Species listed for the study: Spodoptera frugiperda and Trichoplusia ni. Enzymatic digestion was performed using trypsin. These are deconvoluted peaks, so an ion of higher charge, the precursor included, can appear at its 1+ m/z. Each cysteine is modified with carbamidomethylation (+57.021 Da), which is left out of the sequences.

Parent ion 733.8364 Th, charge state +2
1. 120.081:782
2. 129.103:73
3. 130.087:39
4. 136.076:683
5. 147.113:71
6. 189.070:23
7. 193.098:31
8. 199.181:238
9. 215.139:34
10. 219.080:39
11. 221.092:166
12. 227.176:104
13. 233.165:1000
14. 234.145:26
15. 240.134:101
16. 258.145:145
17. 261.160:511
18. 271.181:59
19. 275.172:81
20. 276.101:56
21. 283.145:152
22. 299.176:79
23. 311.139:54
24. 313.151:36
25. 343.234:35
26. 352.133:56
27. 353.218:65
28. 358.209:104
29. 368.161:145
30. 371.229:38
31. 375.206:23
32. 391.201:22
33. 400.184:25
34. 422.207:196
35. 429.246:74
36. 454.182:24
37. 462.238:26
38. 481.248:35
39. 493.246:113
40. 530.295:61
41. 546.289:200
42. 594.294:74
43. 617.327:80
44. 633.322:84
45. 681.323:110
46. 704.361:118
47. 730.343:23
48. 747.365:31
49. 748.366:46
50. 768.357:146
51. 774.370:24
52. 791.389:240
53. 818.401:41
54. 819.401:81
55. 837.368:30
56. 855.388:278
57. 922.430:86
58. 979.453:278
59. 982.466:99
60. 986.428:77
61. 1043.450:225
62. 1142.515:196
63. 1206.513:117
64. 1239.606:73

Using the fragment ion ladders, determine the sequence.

The precursor m/z of 733.8364 at charge 2+ translates to a neutral mass of 1465.658 Da.

y ions in order from the C-terminus, measured from water plus a proton (19.018):
y1 147.113: +128.095 = K
y2 275.172: +128.059 = Q
y3 422.207: +147.035 = M(+15.99)
y4 493.246: +71.039 = A
y5 594.294: +101.048 = T
y6 681.323: +87.029 = S
y7 768.357: +87.034 = S
y8 855.388: +87.031 = S
y9 986.428: +131.040 = M
y10 1043.450: +57.022 = G
y11 1206.513: +163.063 = Y
What is left from the last y ion to MH+: 260.15 = a gap, perhaps F + L/I

b series (read from the N-terminus; start 1.007, a proton):
b2 261.160: +260.153 = a gap, perhaps F + L/I
b4 481.248: +220.088 = a gap, perhaps G + Y

So far the sequence reads [260.153 Da]YGMSSSTAM[+15.9949]QK, with masses in place of the unread parts.

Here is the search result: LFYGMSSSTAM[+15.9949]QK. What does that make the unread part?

260.153: LF, 260.152 by calculation
Peptide mass: 1465.658 Da (calculated).

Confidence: 99%
Annotated peaks:
F immonium: 120.081
y1-H2O: 129.103
y1-NH3: 130.087
Y immonium: 136.076
y1: 147.113
internal GM: 189.070
internal YG-CO: 193.098
internal MS: 219.080
internal YG: 221.092
a2: 233.165
y2-NH3: 258.145
b2: 261.160
y2: 275.172
internal M[+15.9949]Q: 276.101
internal FY-CO: 283.145
internal FY: 311.139
internal YGM: 352.133
y3-CH4SO: 358.209
internal FYG: 368.161
y3: 422.207
y4-CH4SO: 429.246
b4: 481.248
y4: 493.246
y5-CH4SO: 530.295
y5: 594.294
y6-CH4SO: 617.327
y6: 681.323
y7-CH4SO: 704.361
y7: 768.357
y8-CH4SO: 791.389
y8: 855.388
y9-CH4SO: 922.430
y10-CH4SO: 979.453
y9: 986.428
y10: 1043.450
y11-CH4SO: 1142.515
y11: 1206.513